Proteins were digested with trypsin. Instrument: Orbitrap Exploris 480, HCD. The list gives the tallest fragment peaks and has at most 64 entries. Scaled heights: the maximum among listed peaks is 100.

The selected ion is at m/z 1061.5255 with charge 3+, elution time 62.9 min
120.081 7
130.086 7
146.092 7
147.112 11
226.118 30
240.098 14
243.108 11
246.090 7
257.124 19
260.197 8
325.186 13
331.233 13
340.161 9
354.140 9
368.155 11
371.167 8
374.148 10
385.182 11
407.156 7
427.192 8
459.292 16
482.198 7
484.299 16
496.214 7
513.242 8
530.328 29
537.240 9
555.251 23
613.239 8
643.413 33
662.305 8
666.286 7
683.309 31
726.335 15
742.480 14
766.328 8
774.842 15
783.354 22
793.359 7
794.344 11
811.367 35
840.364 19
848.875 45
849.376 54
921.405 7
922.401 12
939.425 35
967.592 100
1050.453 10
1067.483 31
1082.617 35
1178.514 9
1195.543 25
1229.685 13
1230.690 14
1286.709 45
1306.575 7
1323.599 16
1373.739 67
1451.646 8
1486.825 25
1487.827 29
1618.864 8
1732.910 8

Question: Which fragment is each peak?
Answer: y1 +K (147.112) | y2 +L (260.197) | y3 +A (331.233) | y4 +Q (459.292) | y5 +A (530.328) | y6 +L (643.413) | y7 +V (742.480) | y9 +PQ (967.592) | y9++ (484.299) | y10 +D (1082.617) | y11 +F (1229.685) | y12 +G (1286.709) | y13 +S (1373.739) | y14 +L (1486.825) | b2 +PQ (226.118) | b4 +GG (340.161) | b5 +S (427.192) | b6 +Q (555.251) | b7 +Q (683.309) | b8 +Q (811.367) | b9 +Q (939.425) | b10 +Q (1067.483) | b11 +Q (1195.543) | b12 +Q (1323.599) | y1-NH3 (130.086) | b6-H2O (537.240) | b7-NH3 (666.286) | b8-H2O (793.359) | b8-NH3 (794.344) | b9-NH3 (922.401) | b10-NH3 (1050.453) | b11-NH3 (1178.514) | b12-NH3 (1306.575) | internal QN (243.108) | internal NM (246.090) | internal QQ (257.124) | internal PQV (325.186) | internal QQN (371.167) | internal QNM (374.148) | internal QQQ (385.182) | internal SGFD (407.156) | internal QQQQ (513.242) | imm F (120.081) | y11 M+1 (1230.690) | y14 M+1 (1487.827)

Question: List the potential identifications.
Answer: PQGGSQQQQQQQQNMLSGFDPQVLAQALK - secure

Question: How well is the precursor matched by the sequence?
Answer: Error -0.9 ppm vs. calculated m/z 1061.5264.

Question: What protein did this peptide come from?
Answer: Cruciferin CRU1 (CRU1, P33525, Brassica napus), residues 236 to 264 (other genes whose proteins hold it: 6).

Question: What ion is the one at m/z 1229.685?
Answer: That peak, m/z 1229.685, is y11: the last 11 residues (FDPQVLAQALK), charge 1+.